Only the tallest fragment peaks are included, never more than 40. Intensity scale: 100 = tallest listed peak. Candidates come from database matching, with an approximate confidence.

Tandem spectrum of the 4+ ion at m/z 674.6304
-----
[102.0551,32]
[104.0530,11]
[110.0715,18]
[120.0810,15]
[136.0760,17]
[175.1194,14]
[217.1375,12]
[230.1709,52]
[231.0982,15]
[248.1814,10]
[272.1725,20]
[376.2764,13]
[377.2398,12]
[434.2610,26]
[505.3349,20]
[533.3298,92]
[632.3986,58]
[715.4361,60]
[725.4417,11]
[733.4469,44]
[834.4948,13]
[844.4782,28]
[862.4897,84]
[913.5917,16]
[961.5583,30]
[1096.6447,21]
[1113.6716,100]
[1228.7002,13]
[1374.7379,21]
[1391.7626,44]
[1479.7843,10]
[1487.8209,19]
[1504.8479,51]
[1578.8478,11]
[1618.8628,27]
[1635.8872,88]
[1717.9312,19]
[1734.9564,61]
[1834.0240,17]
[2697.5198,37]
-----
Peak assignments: immonium E 102.0551; immonium M 104.0530; immonium F 120.0810; immonium Y 136.0760; y1+ 175.1194; whole tag 230.1709; int. TE 231.0982; y2+ 272.1725; b1+ 377.2398; b2+ 434.2610; a3+ 505.3349; b3+ 533.3298; b4+ 632.3986; b5-H2O+ 715.4361; b5+ 733.4469; a6+ 834.4948; b6-H2O+ 844.4782; b6+ 862.4897; y5+ 913.5917; b7+ 961.5583; y7-NH3+ 1096.6447; y7+ 1113.6716; y8+ 1228.7002; y9-NH3+ 1374.7379; y9+ 1391.7626; y10-NH3+ 1487.8209; y10+ 1504.8479; y11-NH3+ 1618.8628; y11+ 1635.8872; y12-NH3+ 1717.9312; y12+ 1734.9564; y13+ 1834.0240
Sequence: [TMT6plex]-FGVVTEVVMIYDAEK[TMT6plex]QRPR (99%)
Mods: a TMT 6/10/11-plex tag on the N-terminus and a TMT 6/10/11-plex tag on K15 | Explained intensity: 90% | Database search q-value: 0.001 | From protein: DAZ-associated protein 1 (DAZAP1, Q96EP5) | Location: 136-154

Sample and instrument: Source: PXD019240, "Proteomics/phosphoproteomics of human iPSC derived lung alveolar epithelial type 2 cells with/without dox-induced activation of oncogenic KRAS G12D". The specimen is from Homo sapiens. Conditions of this sample: strain: iPSC line with NKX2-1 GFP and SFTPC tdTomato reporters; material: iPSC-derived alveolar epithelial type 2 cells; genotype: doxycycline-inducible KRAS G12D in AAVS1; extract: whole proteome; tmt mix: doxycycline vs vehicle. Digested with trypsin. For these measurements the instrument was Q Exactive HF-X. Multiply charged fragments may be listed at their singly charged m/z, since the data were charge-deconvoluted.